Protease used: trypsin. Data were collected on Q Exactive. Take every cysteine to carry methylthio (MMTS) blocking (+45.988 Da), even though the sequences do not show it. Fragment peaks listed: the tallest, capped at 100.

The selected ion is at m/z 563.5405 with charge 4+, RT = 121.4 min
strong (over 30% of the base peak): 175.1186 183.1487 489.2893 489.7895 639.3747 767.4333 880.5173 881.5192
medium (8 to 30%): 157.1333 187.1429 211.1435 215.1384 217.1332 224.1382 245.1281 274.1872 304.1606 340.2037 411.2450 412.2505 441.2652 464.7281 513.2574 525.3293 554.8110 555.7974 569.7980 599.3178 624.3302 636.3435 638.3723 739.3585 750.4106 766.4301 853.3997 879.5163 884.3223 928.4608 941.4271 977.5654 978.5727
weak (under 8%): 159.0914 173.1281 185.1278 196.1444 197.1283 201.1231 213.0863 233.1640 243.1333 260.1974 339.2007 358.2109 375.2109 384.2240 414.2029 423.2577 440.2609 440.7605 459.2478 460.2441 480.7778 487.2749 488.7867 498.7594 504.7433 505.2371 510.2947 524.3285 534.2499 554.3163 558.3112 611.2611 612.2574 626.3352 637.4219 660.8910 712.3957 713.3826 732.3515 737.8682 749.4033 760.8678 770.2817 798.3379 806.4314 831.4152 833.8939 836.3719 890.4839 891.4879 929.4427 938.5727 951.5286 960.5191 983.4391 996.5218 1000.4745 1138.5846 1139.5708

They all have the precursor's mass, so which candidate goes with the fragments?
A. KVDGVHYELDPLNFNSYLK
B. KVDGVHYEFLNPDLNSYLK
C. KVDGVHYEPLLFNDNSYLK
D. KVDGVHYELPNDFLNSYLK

Candidate C: KVDGVHYEPLLFNDNSYLK.

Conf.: confident
Peak assignments:
m/z 211.14: b2-NH3
m/z 260.20: y2
m/z 304.16: y5-NH3^2
m/z 423.26: y3
m/z 464.73: b8^2
m/z 504.74: b9-NH3^2
m/z 510.29: y4
m/z 513.26: b9^2
m/z 569.80: b10^2
m/z 624.33: y5
m/z 626.34: b11^2
m/z 636.34: b6
m/z 739.36: y6
m/z 836.37: y7-NH3
m/z 853.40: y7
m/z 928.46: b8
m/z 983.44: y8-NH3
m/z 1000.47: y8
m/z 1138.58: b10